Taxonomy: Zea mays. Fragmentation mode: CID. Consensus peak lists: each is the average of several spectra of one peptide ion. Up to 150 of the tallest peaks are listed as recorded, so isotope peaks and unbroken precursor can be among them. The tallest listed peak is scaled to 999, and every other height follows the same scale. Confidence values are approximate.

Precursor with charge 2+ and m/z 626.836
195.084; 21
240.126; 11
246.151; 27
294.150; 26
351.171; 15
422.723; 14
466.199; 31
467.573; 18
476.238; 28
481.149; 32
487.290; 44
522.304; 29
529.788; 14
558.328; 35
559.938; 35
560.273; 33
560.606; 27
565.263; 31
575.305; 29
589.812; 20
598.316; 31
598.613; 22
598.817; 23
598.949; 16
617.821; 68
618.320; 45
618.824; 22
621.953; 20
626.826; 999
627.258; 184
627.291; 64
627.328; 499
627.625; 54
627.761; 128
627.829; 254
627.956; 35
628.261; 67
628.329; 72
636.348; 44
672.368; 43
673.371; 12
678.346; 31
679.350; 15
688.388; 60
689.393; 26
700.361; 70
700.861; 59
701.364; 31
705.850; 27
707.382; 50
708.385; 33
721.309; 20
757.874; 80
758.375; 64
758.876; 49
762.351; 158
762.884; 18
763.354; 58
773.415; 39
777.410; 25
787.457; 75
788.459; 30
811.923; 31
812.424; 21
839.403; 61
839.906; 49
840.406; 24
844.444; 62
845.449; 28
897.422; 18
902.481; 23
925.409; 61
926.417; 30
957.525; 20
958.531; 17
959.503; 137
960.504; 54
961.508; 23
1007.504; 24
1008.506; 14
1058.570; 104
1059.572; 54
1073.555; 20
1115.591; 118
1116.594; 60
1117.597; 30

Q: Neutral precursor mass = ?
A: With 1.00728 as the proton mass, (m/z − 1.00728) × 2 = 1251.657 Da.

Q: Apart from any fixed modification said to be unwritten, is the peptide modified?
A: No reportable modification.

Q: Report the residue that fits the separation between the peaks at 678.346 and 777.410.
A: That is a gap of 99.064, so it matches valine (V) (residue mass 99.068).

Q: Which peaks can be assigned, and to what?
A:
- b2, 195.084
- y2, 246.151
- b3, 294.150
- b4, 351.171
- b5, 466.199
- y4, 476.238
- y10²⁺, 529.788
- b6, 565.263
- y5, 575.305
- precursor-H2O²⁺, 617.821
- precursor-H2O²⁺ M+1, 618.320
- precursor-H2O²⁺ M+2, 618.824
- precursor²⁺, 626.826
- precursor²⁺ M+1, 627.328
- precursor²⁺ M+2, 627.829
- precursor²⁺ M+3, 628.329
- b7, 678.346
- b7 M+1, 679.350
- y6, 688.388
- y6 M+1, 689.393
- b8, 777.410
- y7, 787.457
- y7 M+1, 788.459
- y8, 902.481
- y9, 959.503
- y9 M+1, 960.504
- y9 M+2, 961.508
- b10, 1007.504
- b10 M+1, 1008.506
- y10, 1058.570
- y10 M+1, 1059.572
- y11, 1115.591
- y11 M+1, 1116.594
- y11 M+2, 1117.597

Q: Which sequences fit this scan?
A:
  HGVGDVLVTEAR (confidence 0.99)

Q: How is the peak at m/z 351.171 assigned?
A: The ion b4 gives the peak at m/z 351.171; it corresponds to the first 4 residues (HGVG), charge 1+.

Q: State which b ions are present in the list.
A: b2, b3, b4, b5, b6, b7, b8 and b10.

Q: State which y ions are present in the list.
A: y2, y4, y5, y6, y7, y8, y9, y10 and y11.